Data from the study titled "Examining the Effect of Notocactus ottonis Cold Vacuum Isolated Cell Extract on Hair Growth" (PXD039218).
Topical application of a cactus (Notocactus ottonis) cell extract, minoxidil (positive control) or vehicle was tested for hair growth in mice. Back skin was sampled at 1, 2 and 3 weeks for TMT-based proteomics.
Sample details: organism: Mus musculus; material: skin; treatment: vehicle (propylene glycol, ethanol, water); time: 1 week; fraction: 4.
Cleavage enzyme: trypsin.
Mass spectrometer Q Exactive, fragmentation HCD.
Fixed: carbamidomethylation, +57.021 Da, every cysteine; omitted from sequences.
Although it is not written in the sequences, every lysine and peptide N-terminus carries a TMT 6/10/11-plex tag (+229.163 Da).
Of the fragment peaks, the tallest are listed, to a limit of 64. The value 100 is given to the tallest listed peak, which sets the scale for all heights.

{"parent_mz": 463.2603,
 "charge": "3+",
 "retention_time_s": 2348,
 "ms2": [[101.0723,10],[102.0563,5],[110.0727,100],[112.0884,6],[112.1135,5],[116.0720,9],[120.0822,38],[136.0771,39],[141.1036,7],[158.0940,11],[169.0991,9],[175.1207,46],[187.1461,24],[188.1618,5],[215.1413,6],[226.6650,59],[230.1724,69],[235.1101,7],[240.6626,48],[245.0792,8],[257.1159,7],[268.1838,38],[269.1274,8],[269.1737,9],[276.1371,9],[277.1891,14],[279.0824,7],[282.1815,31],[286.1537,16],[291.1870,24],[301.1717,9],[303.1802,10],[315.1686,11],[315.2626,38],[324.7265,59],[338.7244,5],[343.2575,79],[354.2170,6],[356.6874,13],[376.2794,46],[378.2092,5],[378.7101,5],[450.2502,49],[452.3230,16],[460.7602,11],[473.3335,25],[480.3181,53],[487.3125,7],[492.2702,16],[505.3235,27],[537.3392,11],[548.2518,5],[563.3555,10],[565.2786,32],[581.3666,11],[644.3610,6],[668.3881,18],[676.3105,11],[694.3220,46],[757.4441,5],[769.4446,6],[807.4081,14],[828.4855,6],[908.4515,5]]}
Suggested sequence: IHTLEDFQR (99%)
Formula: C59[13C]4H99N16[15N]O18 | Calculated monoisotopic mass: 1386.7459 Da | Precursor neutral mass: 1386.759 Da
Peak annotations: 175.1207: y1, 303.1802: y2, 450.2502: y3, 565.2786: y4, 694.3220: y5, 807.4081: y6, 908.4515: y7, 343.2575: b1, 480.3181: b2, 240.6626: b2^2, 581.3666: b3, 291.1870: b3^2, 158.0940: y1-17, 286.1537: y2-17, 548.2518: y4-17, 676.3105: y5-18, 563.3555: b3-18, 282.1815: b3-18^2, 338.7244: b4-18^2, 460.7602: b6-18^2, 315.2626: a1, 452.3230: a2, 187.1461: internal-TL-28, 215.1413: internal-TL, 245.0792: internal-ED, 276.1371: internal-FQ, 101.0723: immonium Q, 102.0563: immonium E, 110.0727: immonium H, 112.0884: immonium R-17, 120.0822: immonium F, 230.1724: tag ion